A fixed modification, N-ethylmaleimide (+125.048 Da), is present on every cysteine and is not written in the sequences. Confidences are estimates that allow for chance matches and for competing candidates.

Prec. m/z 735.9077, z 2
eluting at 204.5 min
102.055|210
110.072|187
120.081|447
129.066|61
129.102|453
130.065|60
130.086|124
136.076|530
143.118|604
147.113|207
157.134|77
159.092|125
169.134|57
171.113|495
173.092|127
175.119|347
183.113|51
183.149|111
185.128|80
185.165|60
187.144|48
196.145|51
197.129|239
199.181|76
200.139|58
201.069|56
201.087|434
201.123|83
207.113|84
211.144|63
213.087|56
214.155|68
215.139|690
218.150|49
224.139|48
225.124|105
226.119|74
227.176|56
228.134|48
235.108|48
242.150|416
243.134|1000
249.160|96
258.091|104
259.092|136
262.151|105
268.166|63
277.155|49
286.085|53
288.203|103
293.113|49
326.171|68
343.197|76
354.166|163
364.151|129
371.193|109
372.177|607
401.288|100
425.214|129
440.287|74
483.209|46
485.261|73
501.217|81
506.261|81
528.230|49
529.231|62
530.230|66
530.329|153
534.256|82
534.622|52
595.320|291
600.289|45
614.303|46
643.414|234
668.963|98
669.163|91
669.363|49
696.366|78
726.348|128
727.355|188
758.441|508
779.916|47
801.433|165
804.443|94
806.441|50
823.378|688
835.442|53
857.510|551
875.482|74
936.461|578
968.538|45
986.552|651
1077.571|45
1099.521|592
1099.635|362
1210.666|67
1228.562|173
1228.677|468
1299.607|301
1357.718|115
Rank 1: IEELEVDLELLR
Reliability: 99%
Not ruled out: none in contention
Chemical formula: C65H111N15O23
Theoretical neutral mass: 1469.7977 Da
Precursor error: +2.1 ppm
Intensity explained: 37%
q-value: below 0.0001
From protein: Dynactin subunit 1 (DCTN1-p150, P13496)
Position in protein: 344-355
Observed mass: 1469.801 Da
Peak annotations:
243.134,b2
215.139,a2
986.552,y8
372.177,b3
857.510,y7
758.441,y6
1228.677,y10
1099.635,y9
175.119,y1
643.414,y5
102.055,E immonium
354.166,b3-H2O
530.329,y4
1357.718,y11
225.124,b2-H2O
288.203,y2
401.288,y3
501.217,int. EELE
485.261,b4
1210.666,y10-H2O
614.303,b5
968.538,y8-H2O

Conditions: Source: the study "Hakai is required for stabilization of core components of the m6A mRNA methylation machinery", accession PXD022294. The biological material was derived from Drosophila melanogaster. Experimental condition: strain: S2R+; material: cells; genotype: control knockdown (lacZ dsRNA). The digest was prepared with trypsin. Fragment spectra were generated by HCD and measured on Q Exactive Plus.